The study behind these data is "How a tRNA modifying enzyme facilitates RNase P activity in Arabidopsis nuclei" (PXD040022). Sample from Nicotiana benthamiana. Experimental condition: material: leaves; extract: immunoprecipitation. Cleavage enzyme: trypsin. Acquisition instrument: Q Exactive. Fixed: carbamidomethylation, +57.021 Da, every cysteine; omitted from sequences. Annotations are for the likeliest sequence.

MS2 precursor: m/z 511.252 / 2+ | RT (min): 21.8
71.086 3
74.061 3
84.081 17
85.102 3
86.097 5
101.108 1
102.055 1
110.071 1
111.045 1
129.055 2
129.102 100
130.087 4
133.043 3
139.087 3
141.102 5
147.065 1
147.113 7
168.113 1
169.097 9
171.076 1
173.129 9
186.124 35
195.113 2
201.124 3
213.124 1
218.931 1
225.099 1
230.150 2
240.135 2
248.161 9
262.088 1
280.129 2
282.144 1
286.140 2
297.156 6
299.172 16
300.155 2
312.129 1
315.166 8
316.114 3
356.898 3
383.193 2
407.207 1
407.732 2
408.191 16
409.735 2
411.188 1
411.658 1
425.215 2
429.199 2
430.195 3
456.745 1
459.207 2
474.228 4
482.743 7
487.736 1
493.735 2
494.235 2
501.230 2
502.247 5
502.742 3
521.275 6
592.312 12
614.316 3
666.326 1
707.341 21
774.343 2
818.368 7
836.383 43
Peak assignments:
* 74.06 = immonium T
* 84.08 = immonium K-NH3
* 86.10 = immonium L/I
* 101.11 = immonium K
* 102.06 = immonium E
* 129.10 = y1-H2O
* 130.09 = y1-NH3
* 133.04 = immonium C(cam)
* 147.11 = y1
* 168.11 = b2-H2O
* 169.10 = b2-NH3
* 186.12 = b2
* 230.15 = y2-H2O
* 248.16 = y2
* 262.09 = int. CT
* 297.16 = b3-H2O
* 300.16 = int. DAL
* 315.17 = b3
* 316.11 = int. EDA
* 408.19 = y3
* 429.20 = b8-H2O²⁺
* 430.20 = b4
* 474.23 = y8-NH3²⁺
* 482.74 = y8²⁺
* 501.23 = b5
* 502.25 = prec-H2O²⁺
* 502.74 = prec-NH3²⁺
* 521.28 = y4
* 592.31 = y5
* 614.32 = b6
* 707.34 = y6
* 774.34 = b7
* 818.37 = y7-H2O
* 836.38 = y7
Proposed sequence: GKEDALCTK
Estimated confidence: almost certain, 99%
Modifications: only the fixed ones | Formula: C41H72N12O16S | Calculated monoisotopic mass: 1020.4910 Da | Matched intensity: 80% | Bonds covered: 8 of 8 | Precursor neutral mass: 1020.489 Da | Order not fixed by the main ion series: none